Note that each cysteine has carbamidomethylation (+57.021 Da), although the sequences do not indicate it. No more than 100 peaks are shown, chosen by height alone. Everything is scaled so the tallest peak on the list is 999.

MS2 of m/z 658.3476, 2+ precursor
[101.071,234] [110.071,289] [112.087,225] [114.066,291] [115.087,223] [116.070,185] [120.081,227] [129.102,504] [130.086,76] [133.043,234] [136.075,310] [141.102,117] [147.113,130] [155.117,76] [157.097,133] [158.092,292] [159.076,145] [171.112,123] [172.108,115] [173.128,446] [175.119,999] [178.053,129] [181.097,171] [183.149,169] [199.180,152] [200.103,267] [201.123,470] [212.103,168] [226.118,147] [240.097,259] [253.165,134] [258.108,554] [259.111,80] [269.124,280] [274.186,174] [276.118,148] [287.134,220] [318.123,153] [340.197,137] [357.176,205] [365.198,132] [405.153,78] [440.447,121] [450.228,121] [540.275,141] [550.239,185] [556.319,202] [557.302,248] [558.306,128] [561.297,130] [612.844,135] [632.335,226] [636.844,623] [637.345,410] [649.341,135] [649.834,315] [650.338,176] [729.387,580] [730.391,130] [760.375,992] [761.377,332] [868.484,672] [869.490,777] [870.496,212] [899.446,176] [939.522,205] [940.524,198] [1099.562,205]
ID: [+43.0058]-GVSLRPIGASCR
Confidence: 40%
Alternatives: -
What each peak is: [(112.087, "imm R-NH3"), (133.043, "imm C(cam)"), (158.092, "y1-NH3"), (172.108, "a2"), (175.119, "y1"), (200.103, "b2"), (269.124, "b3-H2O"), (287.134, "b3"), (318.123, "y2-NH3"), (405.153, "y3-NH3"), (450.228, "y8-NH3++"), (550.239, "y5"), (556.319, "b5"), (649.341, "prec-H2O++"), (649.834, "prec-NH3++"), (650.338, "prec-NH3++ isotope"), (760.375, "y7"), (761.377, "y7 isotope"), (899.446, "y8-NH3"), (1099.562, "y10-NH3")]

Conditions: Origin (species): Rattus norvegicus. The study defines the protein composition of scent marks deposited by female rats and compares it with voided urine and clitoral gland extracts to identify the tissue origin of scent proteins. Samples come from Brown Norway and Wistar Han laboratory females and from wild-caught females, and were analysed by label-free quantitative proteomics. Sample conditions: method: nanoLC-MS/MS, data-dependent acquisition, label-free. Enzyme: trypsin.